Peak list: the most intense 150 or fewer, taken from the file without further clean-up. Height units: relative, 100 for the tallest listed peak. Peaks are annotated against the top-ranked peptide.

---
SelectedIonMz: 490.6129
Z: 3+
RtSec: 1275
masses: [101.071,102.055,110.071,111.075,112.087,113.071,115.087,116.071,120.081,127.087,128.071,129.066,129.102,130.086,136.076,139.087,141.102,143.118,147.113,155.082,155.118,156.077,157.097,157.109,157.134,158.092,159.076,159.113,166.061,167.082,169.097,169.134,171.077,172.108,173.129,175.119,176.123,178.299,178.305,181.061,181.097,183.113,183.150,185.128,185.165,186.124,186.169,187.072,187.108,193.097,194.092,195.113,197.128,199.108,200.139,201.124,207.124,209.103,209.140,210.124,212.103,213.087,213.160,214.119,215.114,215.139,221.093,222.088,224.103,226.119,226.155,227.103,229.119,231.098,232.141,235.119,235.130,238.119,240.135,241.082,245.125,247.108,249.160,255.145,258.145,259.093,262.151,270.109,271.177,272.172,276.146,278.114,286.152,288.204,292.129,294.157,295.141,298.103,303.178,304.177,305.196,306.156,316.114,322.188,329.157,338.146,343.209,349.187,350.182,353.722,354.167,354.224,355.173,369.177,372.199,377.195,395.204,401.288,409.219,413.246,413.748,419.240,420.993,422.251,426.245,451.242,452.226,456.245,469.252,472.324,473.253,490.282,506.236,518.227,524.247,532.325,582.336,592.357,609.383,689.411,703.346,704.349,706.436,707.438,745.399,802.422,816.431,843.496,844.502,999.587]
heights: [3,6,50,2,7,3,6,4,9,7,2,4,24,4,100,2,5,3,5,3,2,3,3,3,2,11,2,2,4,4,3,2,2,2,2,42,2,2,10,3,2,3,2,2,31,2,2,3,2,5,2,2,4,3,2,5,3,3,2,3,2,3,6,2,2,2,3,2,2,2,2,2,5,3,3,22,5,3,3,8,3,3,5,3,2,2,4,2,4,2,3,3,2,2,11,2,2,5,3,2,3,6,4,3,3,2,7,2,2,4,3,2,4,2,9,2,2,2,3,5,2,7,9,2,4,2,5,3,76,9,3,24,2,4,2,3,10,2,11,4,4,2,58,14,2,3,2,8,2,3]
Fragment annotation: immonium E = 102.06, immonium H = 110.07, immonium H iso1 = 111.08, immonium R-NH3 = 112.09, y1-H2O = 157.11, y1-NH3 = 158.09, y1 = 175.12, y1 iso1 = 176.12, a2 = 185.17, a2 iso1 = 186.17, b2 = 213.16, y2-NH3 = 271.18, y2 = 288.20, int(GVH) = 294.16, int(EEG-H2O) = 298.10, y5^2+ = 305.20, int(PHA) = 306.16, int(EEG) = 316.11, int(HAI) = 322.19, y6^2+ = 353.72, y6^2+ iso1 = 354.22, y3 = 401.29, int(PHAI) = 419.24, y7^2+ = 422.25, y4 = 472.32, int(PHAII) = 532.33, y5-NH3 = 592.36, y5 = 609.38, y6-NH3 = 689.41, y6 = 706.44, y6 iso1 = 707.44, y7 = 843.50, y7 iso1 = 844.50, y9 = 999.59
Best match: LVEEGVHPHAIIR, firm
PTMs: none | Formula: C66H108N20O18 | Calculated monoisotopic mass: 1468.8150 Da | Protein match: T-complex protein 1 subunit eta (O3P69_009881, A0AAW0SMD2) | Species: Scylla paramamosain | Precursor neutral mass: 1468.817 Da | Order taken from the database: L1-V2, G5-V6

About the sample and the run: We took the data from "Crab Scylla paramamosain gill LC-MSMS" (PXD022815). Sample origin: Scylla paramamosain. Protein digestion was performed with trypsin. Recorded with HCD fragmentation (instrument: Orbitrap Fusion Lumos).